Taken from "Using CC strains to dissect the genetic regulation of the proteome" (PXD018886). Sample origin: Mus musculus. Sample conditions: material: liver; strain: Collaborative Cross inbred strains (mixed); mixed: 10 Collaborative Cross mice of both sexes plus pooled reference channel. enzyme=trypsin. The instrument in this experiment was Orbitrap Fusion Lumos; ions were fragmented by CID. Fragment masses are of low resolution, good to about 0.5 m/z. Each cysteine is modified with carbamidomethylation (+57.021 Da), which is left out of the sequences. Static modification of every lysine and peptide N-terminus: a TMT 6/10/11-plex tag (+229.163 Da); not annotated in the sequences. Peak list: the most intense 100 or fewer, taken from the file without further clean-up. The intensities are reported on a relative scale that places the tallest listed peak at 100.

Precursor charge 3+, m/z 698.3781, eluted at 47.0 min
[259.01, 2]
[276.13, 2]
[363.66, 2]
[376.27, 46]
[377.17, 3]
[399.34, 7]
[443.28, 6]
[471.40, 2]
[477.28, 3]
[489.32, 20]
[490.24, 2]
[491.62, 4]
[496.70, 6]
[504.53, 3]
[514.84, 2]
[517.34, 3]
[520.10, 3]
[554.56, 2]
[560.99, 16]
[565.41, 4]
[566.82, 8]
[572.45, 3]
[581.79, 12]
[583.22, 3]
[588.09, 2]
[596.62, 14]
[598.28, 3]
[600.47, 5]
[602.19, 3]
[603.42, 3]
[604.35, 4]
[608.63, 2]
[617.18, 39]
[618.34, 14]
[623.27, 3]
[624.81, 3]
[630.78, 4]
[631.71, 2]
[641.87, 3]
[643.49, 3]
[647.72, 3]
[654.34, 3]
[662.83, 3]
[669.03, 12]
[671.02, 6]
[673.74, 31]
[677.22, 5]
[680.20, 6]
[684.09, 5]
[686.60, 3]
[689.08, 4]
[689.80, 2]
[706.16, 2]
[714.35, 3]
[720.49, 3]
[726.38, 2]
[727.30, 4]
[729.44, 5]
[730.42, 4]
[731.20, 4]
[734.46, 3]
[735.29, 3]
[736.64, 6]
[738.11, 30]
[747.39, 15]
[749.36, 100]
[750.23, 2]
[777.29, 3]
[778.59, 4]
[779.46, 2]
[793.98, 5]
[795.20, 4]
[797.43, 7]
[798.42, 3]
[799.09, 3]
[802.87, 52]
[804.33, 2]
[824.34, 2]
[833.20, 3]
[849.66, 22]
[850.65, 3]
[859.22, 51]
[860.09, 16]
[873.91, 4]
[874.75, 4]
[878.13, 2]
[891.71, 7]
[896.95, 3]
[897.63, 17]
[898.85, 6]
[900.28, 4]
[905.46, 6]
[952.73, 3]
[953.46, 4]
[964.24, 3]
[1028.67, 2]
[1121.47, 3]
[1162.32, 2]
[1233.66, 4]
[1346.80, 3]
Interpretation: SM[Oxidation]LEAQQEALEELK
Confidence in the match: good
Modified residues: oxidation on M2; Intensity explained: 53%; Backbone bonds with an ion: 8 of 13; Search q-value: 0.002; Source protein: Large ribosomal subunit protein mL40 (Mrpl40, Q9Z2Q5); Position in protein: 138-151; Residues the ladder does not order: S1-A5, Q7-E8
What each peak is: y(1) at 376.27; y(1) iso1 at 377.17; y(2) at 489.32; y(2) iso1 at 490.24; b(8)++ at 581.79; b(9)++ at 617.18; y(3) at 618.34; b(10)++ at 673.74; b(11)++ at 738.11; y(4) at 747.39; a(5) at 749.36; b(5) at 777.29; b(12)++ at 802.87; b(13)++ at 859.22; b(6) at 905.46